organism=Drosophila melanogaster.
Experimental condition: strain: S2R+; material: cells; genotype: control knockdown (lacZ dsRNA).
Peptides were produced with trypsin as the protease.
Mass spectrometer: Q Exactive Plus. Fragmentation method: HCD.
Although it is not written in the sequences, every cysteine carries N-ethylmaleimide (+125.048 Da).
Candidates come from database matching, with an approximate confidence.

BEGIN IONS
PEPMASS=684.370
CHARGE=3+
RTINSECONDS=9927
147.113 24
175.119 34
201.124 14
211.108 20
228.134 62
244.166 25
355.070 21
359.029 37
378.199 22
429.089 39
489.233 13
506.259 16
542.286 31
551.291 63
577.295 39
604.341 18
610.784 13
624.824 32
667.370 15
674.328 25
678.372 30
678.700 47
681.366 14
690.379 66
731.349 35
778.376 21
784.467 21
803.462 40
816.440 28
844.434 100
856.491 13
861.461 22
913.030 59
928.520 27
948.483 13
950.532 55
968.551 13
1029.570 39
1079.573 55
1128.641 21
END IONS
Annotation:
* 147.11 = y1
* 378.20 = y4
* 506.26 = y5
* 577.30 = y6
* 690.38 = y7
* 803.46 = y8
* 950.53 = y9
* 1079.57 = y10
* 604.34 = y11++
* 674.33 = b6
* 731.35 = b7
* 844.43 = b8
* 551.29 = b10++
* 624.82 = b11++
* 681.37 = b12++
* 489.23 = y5-NH3
* 542.29 = b10-H2O++
* 816.44 = a8
* 678.37 = prec-H2O+++
* 678.70 = prec-NH3+++
* 201.12 = TV internal
Best hit: RGMTVEGLKEFIIAQGSSK
Probability: 99%
Elemental formula: C89H151N25O28S | Matched intensity: 60% | Cleavages seen: 11 of 18 | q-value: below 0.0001 | Protein's organism: Drosophila melanogaster | Observed mass: 2050.088 Da | Order not fixed by the main ion series: R1-E6, G16-S18